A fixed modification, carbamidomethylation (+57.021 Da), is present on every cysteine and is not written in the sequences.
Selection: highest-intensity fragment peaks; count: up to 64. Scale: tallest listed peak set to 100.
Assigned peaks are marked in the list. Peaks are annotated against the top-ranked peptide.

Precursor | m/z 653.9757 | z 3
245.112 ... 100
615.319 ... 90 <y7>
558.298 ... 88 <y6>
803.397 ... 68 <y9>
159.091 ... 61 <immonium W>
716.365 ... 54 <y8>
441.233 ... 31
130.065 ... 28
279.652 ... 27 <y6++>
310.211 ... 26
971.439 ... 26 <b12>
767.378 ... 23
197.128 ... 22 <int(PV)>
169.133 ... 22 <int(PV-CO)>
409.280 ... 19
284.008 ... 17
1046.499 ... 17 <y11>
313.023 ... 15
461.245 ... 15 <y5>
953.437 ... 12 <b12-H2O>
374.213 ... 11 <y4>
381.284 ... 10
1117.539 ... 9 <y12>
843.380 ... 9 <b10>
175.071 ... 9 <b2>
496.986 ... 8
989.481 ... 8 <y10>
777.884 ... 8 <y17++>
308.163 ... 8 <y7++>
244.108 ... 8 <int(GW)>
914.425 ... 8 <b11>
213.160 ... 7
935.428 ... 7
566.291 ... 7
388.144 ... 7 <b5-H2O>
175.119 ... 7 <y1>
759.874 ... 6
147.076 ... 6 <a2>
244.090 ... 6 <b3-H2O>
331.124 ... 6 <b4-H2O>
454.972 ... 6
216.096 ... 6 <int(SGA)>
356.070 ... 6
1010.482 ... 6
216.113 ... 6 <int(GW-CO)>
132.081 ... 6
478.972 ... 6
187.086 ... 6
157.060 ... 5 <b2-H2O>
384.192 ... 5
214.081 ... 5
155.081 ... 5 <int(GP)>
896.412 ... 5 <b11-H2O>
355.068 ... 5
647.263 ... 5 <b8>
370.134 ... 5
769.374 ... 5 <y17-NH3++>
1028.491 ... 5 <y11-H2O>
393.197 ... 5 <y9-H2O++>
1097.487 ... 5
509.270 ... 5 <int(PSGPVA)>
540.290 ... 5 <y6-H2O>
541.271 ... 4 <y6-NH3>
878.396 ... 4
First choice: SSSSGPSGPVAGWSTGPSGAAR
Assignment confidence: 99%
Also possible: none
Modified residues: none
Elemental formula: C81H126N26O31
Mass error: -1.5 ppm
Explained intensity: 65%
Measured neutral mass: 1958.905 Da

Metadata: The origin of the sample is Homo sapiens. The method of fragmentation was HCD.